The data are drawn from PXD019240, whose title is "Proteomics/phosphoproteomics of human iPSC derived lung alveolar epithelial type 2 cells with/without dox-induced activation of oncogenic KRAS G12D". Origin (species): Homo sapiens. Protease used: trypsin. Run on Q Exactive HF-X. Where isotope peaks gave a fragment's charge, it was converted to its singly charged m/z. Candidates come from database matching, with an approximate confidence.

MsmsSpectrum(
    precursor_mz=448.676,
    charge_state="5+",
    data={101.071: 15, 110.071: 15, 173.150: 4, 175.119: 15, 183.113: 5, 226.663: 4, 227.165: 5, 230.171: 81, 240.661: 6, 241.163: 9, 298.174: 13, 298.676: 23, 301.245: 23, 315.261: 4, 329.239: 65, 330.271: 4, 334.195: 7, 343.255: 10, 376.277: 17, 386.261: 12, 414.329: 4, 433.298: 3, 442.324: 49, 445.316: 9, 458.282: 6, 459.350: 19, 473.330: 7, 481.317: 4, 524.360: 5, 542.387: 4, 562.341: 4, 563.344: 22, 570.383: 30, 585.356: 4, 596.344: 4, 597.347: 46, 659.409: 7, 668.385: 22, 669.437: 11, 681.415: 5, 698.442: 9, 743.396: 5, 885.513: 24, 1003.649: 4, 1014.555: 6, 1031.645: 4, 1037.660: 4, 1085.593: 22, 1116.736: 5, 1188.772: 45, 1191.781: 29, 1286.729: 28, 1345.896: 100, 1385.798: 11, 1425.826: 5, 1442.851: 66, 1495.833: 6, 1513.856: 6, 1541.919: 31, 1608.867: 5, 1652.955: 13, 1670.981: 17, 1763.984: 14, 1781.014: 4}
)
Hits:
  (+229.16)-VLQQVK(+229.16)AESEHK(+229.16)R: very high, 99%
Theoretical neutral mass: 2238.3417 Da | Share of listed intensity explained: 47% | Bond coverage: 10 of 12 | Neutral mass: 2238.344 Da | Stretches of unproven order: S9-E10, H11-K12
Labelled peaks: 101.07 (immonium Q); 110.07 (immonium H); 175.12 (y1); 230.17 (intact tag); 301.25 (a1); 329.24 (b1); 414.33 (a2); 442.32 (b2); 542.39 (a3); 570.38 (b3); 669.44 (y3); 681.42 (b4-NH3); 698.44 (b4); 885.51 (y5); 1014.56 (y6); 1085.59 (y7); 1425.83 (y8-NH3); 1442.85 (y8); 1541.92 (y9); 1652.96 (y10-NH3); 1781.01 (y11-NH3)